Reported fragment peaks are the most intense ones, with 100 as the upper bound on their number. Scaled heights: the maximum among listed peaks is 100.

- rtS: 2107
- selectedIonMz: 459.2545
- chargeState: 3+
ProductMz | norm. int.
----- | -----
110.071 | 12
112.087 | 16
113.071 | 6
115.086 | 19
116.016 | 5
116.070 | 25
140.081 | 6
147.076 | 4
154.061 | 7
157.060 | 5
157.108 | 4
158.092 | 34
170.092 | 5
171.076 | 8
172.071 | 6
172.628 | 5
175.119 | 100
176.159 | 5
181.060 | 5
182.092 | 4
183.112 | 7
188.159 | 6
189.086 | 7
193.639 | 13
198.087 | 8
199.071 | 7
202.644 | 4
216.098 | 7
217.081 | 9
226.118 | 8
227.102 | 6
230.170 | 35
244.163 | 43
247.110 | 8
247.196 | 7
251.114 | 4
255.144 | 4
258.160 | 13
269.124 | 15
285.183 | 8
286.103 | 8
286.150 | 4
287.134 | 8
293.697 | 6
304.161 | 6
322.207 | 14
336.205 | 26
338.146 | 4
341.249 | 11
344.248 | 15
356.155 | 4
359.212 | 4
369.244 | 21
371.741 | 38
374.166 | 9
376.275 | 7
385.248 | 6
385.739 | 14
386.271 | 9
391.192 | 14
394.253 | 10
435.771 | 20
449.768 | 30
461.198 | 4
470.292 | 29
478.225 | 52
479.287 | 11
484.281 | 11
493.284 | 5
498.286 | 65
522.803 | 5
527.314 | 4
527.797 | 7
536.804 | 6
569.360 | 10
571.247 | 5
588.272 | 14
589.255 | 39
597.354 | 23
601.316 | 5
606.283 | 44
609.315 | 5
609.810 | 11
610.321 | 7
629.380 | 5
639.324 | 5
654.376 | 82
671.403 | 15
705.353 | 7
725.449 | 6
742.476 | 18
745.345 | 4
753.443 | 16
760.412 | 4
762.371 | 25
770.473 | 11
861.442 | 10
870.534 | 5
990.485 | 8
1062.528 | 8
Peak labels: 175.12 -> y1 | 654.38 -> b4-NH3 | 498.29 -> b2-NH3 | 478.23 -> y4 | 606.28 -> y5 | 589.26 -> y5-NH3 | 230.17 -> intact tag | 158.09 -> y1-NH3 | 449.77 -> b6^2 | 336.21 -> b4^2 | 762.37 -> y7 | 597.35 -> b3-NH3 | 742.48 -> a5 | 112.09 -> imm R-NH3 | 753.44 -> b5-NH3 | 671.40 -> b4 | 588.27 -> y5-H2O | 391.19 -> y3 | 385.74 -> b5^2 | 193.64 -> b1^2 | 258.16 -> b2^2 | 484.28 -> b7-H2O^2 | 770.47 -> b5 | 861.44 -> y8 | 217.08 -> int. SE | 374.17 -> y3-NH3 | 386.27 -> b1 | 287.13 -> y2-NH3 | 990.49 -> y9 | 198.09 -> int. QS-H2O | 216.10 -> int. QS | 527.80 -> b8-H2O^2 | 199.07 -> int. SE-H2O | 705.35 -> y6 | 189.09 -> int. SE-CO | 304.16 -> y2 | 536.80 -> b8^2 | 493.28 -> b7^2 | 601.32 -> b9^2 | 157.11 -> y1-H2O | 286.15 -> y2-H2O | 461.20 -> y4-NH3 | 745.35 -> y7-NH3
Match: (tmt)-REVGVQSSER
Match confidence: very strong, 99%
Calculated mass: 1374.7418 Da
Mass error: -0.1 ppm
Backbone bonds with an ion: 9 of 9
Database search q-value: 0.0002
Protein match: Nuclear speckle splicing regulatory protein 1 (NSRP1, Q9H0G5)
Protein's organism: Homo sapiens
Stretches of unproven order: none

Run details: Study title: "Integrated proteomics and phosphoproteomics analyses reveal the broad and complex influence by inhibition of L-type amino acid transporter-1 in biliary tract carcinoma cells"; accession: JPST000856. This sample is of Homo sapiens origin. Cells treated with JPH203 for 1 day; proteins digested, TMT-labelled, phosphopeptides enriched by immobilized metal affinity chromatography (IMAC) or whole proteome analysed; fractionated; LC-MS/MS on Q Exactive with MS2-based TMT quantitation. Sample details: strain: KKU-213; material: biliary tract cancer cells; extract: whole proteome. Protein digestion was performed with trypsin. What were the spectra measured on? Q Exactive.